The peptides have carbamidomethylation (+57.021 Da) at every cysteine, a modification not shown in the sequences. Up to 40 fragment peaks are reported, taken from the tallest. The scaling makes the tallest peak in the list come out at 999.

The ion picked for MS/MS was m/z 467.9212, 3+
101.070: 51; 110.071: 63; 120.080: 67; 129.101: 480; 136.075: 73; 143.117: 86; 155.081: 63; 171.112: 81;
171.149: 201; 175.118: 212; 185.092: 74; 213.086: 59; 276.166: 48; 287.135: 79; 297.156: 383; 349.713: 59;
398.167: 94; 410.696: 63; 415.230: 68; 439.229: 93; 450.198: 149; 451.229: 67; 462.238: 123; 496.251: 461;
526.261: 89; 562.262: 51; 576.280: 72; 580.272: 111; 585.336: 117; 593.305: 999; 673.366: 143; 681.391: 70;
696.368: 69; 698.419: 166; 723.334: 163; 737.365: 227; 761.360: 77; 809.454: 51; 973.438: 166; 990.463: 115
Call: LGIKPDGQPGYTR
Confidence in the match: 99%
Could also be: nothing close
Modifications: none; Explained intensity: 57%; Cleavages seen: 8 of 12; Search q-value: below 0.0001; Species: Toxoplasma gondii; Observed mass: 1400.742 Da; Order not shown by the fragments: L1-G2, I3-K4, P5-G7
Peak identities: 101.070 (imm. Q), 136.075 (imm. Y), 143.117 (a2), 155.081 (int. PG), 171.112 (b2), 175.118 (y1), 185.092 (int. PD-CO), 213.086 (int. PD), 276.166 (y2), 297.156 (y5++), 398.167 (int. PDGQ), 439.229 (y3), 496.251 (y4), 576.280 (y5-NH3), 593.305 (y5), 681.391 (b7), 761.360 (y7-NH3), 809.454 (b8), 973.438 (y9-NH3), 990.463 (y9)

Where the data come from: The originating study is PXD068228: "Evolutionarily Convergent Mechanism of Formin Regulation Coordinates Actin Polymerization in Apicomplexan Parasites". Organism: Toxoplasma gondii ME49. The sample: strain: ME49; extract: in-gel tryptic digest. Digestion: trypsin. Which instrument? Orbitrap Eclipse.